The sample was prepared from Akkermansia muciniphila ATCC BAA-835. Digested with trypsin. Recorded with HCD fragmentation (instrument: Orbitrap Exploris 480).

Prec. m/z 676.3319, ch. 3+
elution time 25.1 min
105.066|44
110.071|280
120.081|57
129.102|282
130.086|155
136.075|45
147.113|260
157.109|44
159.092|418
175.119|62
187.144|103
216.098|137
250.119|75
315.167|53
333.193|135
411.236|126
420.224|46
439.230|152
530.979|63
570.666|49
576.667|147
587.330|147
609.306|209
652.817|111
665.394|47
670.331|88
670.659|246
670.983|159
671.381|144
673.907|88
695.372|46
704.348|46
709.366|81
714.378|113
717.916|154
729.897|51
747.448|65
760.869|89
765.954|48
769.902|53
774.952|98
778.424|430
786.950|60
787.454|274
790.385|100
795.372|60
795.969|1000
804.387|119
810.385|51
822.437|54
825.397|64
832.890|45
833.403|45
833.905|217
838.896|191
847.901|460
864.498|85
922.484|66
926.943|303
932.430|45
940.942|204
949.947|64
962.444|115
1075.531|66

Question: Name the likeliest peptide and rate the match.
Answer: RFGAASGGIREDSICSSWK
Confidence: very high, 99%

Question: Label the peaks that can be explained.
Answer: 147.113 y1; 333.193 y2; 420.224 y3; 810.385 y7; 833.905 y16^2+; 704.348 b8; 609.306 b12^2+; 652.817 b13^2+; 709.366 b14^2+; 760.869 b15^2+; 804.387 b16^2+; 847.901 b17^2+; 940.942 b18^2+; 129.102 y1-18; 130.086 y1-17; 926.943 y18-18^2+; 315.167 b7-18^2+; 795.372 b16-18^2+; 838.896 b17-18^2+; 932.430 b18-17^2+; 670.331 prec-18^3+; 670.659 prec-17^3+; 216.098 ASG internal; 120.081 F immonium; 159.092 W immonium

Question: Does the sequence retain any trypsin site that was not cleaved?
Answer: 2 missed, following R1 and R10.

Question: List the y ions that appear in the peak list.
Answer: y1, y2, y3, y7 and y16.